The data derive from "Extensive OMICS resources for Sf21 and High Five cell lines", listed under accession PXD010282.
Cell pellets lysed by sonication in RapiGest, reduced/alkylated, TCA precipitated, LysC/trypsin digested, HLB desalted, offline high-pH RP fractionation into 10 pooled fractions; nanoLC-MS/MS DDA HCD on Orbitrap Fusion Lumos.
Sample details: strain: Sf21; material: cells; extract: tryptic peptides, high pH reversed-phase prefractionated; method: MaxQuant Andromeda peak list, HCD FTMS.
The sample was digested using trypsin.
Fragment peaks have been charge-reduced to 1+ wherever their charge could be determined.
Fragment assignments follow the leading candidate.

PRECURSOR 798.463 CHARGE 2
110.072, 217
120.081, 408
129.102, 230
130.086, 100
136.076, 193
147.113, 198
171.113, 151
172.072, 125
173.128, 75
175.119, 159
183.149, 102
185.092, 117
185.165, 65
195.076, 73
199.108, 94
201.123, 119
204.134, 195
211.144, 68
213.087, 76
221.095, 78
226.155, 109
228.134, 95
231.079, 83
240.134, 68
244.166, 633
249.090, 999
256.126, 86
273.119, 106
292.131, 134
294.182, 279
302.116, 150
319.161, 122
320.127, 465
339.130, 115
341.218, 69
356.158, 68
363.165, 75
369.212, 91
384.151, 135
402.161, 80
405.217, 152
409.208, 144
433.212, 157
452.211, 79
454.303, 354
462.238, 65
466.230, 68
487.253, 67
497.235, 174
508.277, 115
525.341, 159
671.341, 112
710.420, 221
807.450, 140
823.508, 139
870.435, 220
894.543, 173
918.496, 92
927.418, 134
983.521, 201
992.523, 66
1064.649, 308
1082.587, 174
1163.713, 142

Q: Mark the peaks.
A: {"y1 +K": 147.113, "y2 +P": 244.166, "y4 +PI": 454.303, "y5 +A": 525.341, "y7 +GQ": 710.420, "y8 +L": 823.508, "y9 +A": 894.543, "y11 +GL": 1064.649, "y12 +V": 1163.713, "b2 +M[Oxidation]T": 249.090, "b3 +A": 320.127, "b4 +I": 433.212, "y1-H2O": 129.102, "y1-NH3": 130.086, "y2-H2O": 226.155, "b2-CH4SO": 185.092, "b2-H2O": 231.079, "b3-H2O": 302.116, "b4-CH4SO": 369.212, "a2": 221.095, "a3": 292.131, "a4": 405.217, "internal GL": 171.113, "internal PI-CO": 183.149, "internal PI": 211.144, "internal AIVG": 341.218}

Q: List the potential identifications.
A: M[Oxidation]TAIVGLALGQAPIPK - 99%

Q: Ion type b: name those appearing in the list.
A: b2, b3 and b4.